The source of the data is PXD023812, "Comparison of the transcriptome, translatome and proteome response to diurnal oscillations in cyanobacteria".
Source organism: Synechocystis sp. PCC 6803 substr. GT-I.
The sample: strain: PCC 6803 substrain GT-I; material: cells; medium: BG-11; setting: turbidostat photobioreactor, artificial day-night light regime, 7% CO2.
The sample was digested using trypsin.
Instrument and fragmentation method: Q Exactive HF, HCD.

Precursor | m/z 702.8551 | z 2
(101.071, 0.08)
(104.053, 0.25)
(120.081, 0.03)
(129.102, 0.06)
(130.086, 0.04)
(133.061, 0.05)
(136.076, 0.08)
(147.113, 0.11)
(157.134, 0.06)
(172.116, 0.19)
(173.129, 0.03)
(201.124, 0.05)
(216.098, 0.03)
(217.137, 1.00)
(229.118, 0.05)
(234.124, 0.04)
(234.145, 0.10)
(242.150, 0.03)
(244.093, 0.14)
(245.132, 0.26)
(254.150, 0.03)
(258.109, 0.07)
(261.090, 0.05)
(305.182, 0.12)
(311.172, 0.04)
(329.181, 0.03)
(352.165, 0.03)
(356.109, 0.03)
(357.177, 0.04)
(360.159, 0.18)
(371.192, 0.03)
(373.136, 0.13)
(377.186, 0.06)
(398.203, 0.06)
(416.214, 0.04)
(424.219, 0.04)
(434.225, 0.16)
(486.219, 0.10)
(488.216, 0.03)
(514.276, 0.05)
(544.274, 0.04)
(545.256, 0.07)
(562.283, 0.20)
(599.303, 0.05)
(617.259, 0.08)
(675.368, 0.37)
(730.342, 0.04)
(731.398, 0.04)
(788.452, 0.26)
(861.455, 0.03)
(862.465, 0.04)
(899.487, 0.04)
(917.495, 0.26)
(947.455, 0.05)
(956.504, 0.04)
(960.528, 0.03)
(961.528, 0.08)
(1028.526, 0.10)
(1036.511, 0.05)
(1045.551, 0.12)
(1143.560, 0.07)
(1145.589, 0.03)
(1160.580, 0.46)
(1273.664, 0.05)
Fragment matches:
| m/z | ion |
|---|---|
| 147.11 | y1 +K |
| 234.15 | y2 +S |
| 305.18 | y3 +A |
| 434.23 | y4 +E |
| 562.28 | y5 +Q |
| 675.37 | y6 +L |
| 788.45 | y7 +I |
| 917.50 | y8 +E |
| 1045.55 | y9 +Q |
| 1160.58 | y10 +D |
| 1273.66 | y11 +L |
| 245.13 | b2 +ML |
| 360.16 | b3 +D |
| 488.22 | b4 +Q |
| 617.26 | b5 +E |
| 730.34 | b6 +I |
| 129.10 | y1-H2O |
| 130.09 | y1-NH3 |
| 416.21 | y4-H2O |
| 544.27 | y5-H2O |
| 545.26 | y5-NH3 |
| 329.18 | y6-H2O^2 |
| 899.49 | y8-H2O |
| 1028.53 | y9-NH3 |
| 514.28 | y9-H2O^2 |
| 1143.56 | y10-NH3 |
| 217.14 | a2 |
| 201.12 | internal LD-CO |
| 216.10 | internal DQ-CO |
| 229.12 | internal LD |
| 242.15 | internal LQ |
| 244.09 | internal DQ |
| 258.11 | internal QE |
| 357.18 | internal LDQ |
| 371.19 | internal QEI |
| 373.14 | internal DQE |
| 486.22 | internal LDQE |
| 101.07 | imm(Q) |
| 104.05 | imm(M) |
Rank 1: MLDQEILQEASK
ID confidence: almost certain, 99%
Modified residues: none | Chemical formula: C59H101N15O22S | Calculated mass: 1403.6966 Da | Share of listed intensity explained: 81% | Bond coverage: 11 of 11 | Source protein: Sll1396 protein (sll1396, P72619) | Location: 90-101 | Organism: Synechocystis sp. | Precursor neutral mass: 1403.696 Da | Order taken from the database: none